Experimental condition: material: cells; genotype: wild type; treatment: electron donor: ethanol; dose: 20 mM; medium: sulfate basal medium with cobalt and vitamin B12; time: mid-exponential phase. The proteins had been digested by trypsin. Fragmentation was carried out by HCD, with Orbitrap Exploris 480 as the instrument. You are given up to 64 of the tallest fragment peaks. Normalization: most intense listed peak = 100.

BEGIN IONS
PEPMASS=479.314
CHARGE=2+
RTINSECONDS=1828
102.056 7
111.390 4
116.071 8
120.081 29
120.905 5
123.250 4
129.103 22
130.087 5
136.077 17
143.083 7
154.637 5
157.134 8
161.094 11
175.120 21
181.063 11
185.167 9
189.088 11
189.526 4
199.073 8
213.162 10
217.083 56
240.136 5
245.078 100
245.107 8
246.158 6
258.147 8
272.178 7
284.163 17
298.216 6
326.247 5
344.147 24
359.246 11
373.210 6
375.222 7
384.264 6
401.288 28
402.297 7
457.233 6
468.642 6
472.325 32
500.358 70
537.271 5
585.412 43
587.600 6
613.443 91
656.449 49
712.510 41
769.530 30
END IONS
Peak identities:
656.449	y6
585.412	y5
472.325	y4
769.530	y7
175.120	y1
284.163	b3-18
359.246	y3
161.094	a2
189.088	b2
373.210	b4
298.216	int. LAL
246.158	y2
Suggested sequence: STLALILAR (99%)
PTMs: none
Calculated monoisotopic mass: 956.6019 Da
Intensity explained: 27%
Backbone bonds with an ion: 7 of 8
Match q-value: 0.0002
From protein: Replication-associated recombination protein A (C3Y92_08330, A0A4P6HJG1)
Likely co-fragmented peptide: DEVLVILR (2+), giving b2 245.078, b3 344.147, y3 401.288, b4 457.233, y4 500.358, y5 613.443, y6 712.510